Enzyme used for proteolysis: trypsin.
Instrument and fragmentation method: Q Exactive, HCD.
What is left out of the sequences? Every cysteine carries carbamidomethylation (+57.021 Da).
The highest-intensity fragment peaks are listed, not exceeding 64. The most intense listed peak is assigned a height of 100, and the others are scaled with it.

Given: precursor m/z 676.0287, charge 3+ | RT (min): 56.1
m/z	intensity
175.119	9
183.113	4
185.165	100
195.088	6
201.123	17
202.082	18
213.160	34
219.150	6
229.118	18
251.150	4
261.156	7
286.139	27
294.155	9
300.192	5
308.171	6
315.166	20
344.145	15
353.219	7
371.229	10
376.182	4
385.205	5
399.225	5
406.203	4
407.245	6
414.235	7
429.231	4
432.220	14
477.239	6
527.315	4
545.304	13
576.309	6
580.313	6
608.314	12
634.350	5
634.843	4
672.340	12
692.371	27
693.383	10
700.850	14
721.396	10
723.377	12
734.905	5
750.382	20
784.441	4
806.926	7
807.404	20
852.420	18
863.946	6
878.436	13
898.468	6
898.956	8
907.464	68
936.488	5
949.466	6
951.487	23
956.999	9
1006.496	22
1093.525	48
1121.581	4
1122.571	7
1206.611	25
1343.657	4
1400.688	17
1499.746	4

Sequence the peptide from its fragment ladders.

A neutral mass of 2025.064 Da follows from the precursor at m/z 676.0287 with charge 3+.

y ions: C-terminus first, starting mass water plus a proton (19.018):
y1 175.119: +156.101 = R
y3 432.220: +257.101 = a gap (could be A + W, or C(+57.02) + P, or E + Q, in either order)
y4 545.304: +113.084 = L/I
y5 692.371: +147.067 = F
y6 807.404: +115.033 = D
y7 878.436: +71.032 = A
y8 949.466: +71.030 = A
y9 1006.496: +57.030 = G
y10 1093.525: +87.029 = S
y11 1206.611: +113.086 = L/I
y13 1400.688: +194.077 = a gap (could be G + H, in either order)
y14 1499.746: +99.058 = V
Interval from the last y ion to the full peptide (MH+): 526.33 = an open gap

We read the b series from the N-terminus, starting from a proton (1.007):
b2 213.160: +212.153 = a gap (could be L/I + V, in either order)
b3 300.192: +87.032 = S
b4 414.235: +114.043 = N
b5 527.315: +113.080 = L/I

Sequence with mass gaps: <212.153>SNLV<194.077>LSGAADFL<257.101>R. L = Leu or Ile.

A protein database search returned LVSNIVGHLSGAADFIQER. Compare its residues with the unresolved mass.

LV accounts for the 212.153 gap (calc. 212.152).
GH accounts for the 194.077 gap (calc. 194.080).
QE accounts for the 257.101 gap (calc. 257.101).
Whole peptide: calculated 2025.064 Da, measured 2025.064.

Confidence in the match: near certain
Peak assignments:
175.12,y1
183.11,internal LS-18
185.17,a2
195.09,internal GH
201.12,internal LS
202.08,internal SN
213.16,b2
251.15,internal HL
294.16,internal VGH
300.19,b3
308.17,internal GHL
315.17,internal SNI
414.24,b4
432.22,y3
527.32,b5
545.30,y4
672.34,y12(2+)
692.37,y5
700.85,y13(2+)
750.38,y14(2+)
806.93,y15(2+)
807.40,y6
863.95,y16(2+)
878.44,y7
898.96,y17-17(2+)
907.46,y17(2+)
949.47,y8
957.00,y18(2+)
1006.50,y9
1093.53,y10
1206.61,y11
1400.69,y13
1499.75,y14
Probable second peptide in the scan: IDGIVEFVASGSR, charge 2, m/z 675.36; its peaks: b2 229.12, b3 286.14, b4 399.23, y4 406.20, y5 477.24, y6 576.31, y7 723.38, y8 852.42, y9 951.49